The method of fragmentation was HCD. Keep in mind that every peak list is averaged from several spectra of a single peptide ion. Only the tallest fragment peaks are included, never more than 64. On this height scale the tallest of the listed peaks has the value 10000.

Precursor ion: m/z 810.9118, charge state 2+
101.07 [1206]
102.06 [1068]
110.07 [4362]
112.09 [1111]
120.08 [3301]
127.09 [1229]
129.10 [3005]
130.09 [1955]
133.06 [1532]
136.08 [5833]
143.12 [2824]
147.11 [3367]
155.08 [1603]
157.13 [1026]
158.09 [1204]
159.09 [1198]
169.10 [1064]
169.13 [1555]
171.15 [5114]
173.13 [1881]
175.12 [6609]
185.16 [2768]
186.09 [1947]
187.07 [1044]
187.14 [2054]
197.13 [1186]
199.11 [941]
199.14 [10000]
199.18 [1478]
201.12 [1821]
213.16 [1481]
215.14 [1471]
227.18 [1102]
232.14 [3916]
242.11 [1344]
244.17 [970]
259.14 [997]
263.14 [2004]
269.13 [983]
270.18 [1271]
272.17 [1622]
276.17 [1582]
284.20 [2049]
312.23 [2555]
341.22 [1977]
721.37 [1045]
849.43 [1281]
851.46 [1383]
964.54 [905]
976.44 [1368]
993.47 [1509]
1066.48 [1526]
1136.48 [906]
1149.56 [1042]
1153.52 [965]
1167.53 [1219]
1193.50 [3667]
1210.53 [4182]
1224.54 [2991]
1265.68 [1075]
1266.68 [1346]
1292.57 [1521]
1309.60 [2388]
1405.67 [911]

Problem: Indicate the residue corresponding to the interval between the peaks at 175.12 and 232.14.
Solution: A residue mass of 57.02, that of glycine (G), matches the observed gap of 57.02.

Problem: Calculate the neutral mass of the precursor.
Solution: Using (m/z − 1.00728) × 2, the mass is 1619.809 Da.

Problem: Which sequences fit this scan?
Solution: {"AVIIGTGC[+57.0215]GAGVAFN[+0.9840]GR": 0.99}

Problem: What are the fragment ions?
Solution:
ion	m/z
Imm-R-NH3	112.09
Imm-F	120.08
a2	143.12
y1-NH3	158.09
y1	175.12
GAG internal	186.09
y2	232.14
b3	284.20
y7	721.37
y9	849.43
y11	1066.48
y12	1167.53
y13	1224.54

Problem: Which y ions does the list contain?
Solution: y1, y2, y7, y9, y11, y12 and y13.

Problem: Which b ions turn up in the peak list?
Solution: b3.